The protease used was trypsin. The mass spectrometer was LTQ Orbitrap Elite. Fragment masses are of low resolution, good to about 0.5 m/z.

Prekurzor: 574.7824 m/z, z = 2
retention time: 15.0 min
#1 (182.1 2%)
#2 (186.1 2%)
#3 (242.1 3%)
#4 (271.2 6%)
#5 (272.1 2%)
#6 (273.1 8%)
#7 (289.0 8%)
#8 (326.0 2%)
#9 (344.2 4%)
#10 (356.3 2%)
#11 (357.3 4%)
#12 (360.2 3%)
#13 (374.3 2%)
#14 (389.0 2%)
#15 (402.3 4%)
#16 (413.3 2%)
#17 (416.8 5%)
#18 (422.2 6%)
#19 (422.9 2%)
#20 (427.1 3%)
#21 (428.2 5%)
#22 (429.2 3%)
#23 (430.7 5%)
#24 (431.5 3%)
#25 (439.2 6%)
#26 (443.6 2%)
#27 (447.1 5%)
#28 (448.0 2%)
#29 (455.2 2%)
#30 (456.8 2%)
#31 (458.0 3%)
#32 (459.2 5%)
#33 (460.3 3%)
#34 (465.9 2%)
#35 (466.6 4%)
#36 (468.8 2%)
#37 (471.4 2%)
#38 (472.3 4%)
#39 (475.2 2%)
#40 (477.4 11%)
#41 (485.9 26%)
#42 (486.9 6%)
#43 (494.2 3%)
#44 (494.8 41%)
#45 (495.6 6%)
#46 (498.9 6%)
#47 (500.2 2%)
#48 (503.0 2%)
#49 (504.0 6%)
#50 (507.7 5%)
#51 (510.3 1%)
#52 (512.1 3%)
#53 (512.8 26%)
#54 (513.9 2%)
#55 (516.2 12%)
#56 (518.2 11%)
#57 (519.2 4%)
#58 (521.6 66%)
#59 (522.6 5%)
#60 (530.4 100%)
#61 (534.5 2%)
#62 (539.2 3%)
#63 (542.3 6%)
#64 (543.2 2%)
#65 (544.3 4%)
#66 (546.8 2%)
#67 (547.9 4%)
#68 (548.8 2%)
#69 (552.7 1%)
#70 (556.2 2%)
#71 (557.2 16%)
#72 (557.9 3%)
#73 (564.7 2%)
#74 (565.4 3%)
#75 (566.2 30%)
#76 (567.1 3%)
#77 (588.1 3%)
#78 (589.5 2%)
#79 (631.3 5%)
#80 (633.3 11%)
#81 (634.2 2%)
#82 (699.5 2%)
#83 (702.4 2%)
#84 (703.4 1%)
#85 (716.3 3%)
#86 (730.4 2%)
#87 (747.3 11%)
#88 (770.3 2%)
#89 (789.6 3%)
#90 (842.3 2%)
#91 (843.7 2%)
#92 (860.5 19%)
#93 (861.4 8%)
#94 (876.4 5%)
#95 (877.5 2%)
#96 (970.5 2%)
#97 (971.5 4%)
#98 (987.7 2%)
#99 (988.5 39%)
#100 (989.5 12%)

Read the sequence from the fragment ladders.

The precursor has m/z 574.7824 and charge 2+, which gives a neutral mass of 1147.550 Da.

y ions: C-terminus first, starting mass water plus a proton (19.018):
y? 402.3: +383.3 = residues left unassigned
y? 516.2: +113.9 = N
y? 631.3: +115.1 = D
y? 876.4: +245.1 = possibly M + N (order not shown)
From the end of the y ladder to the whole peptide (MH+): 272.2 = residues left unassigned

b series from the N-terminal end, starting value H+ (1.007):
b? 273.1: +272.1 = residues left unassigned
b? 360.2: +87.1 = S
b? 447.1: +86.9 = S
b? 518.2: +71.1 = A
b? 633.3: +115.1 = D
b? 747.3: +114.0 = N
b? 860.5: +113.2 = L/I
b? 988.5: +128.0 = K/Q
Last b ion to MH+ minus water: 142.0 = a gap consistent with A + A

Result: (272.1 Da)SSADNL(K/Q)(142.0 Da), incomplete where a mass is shown. Read L as L or I.

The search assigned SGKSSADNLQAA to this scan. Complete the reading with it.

SGK weighs 272.148, for the gap of 272.1.
AA weighs 142.074, for the gap of 142.0.
The peptide's calculated mass is 1147.547 Da.

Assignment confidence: 99%
Assigned peaks: b11++ = 530.4, b10++ = 494.8, b10 = 988.5, b9 = 860.5, b10 isotope = 989.5, y5 = 516.2, b7 = 633.3, b6 = 518.2, b8 = 747.3, b3 = 273.1, b9 isotope = 861.4, b5 = 447.1, y6 = 631.3, y9 = 876.4, b6 isotope = 519.2, y4 = 402.3, b4 = 360.2, b9-H2O = 842.3, b7 isotope = 634.2, b5 isotope = 448.0, y9 isotope = 877.5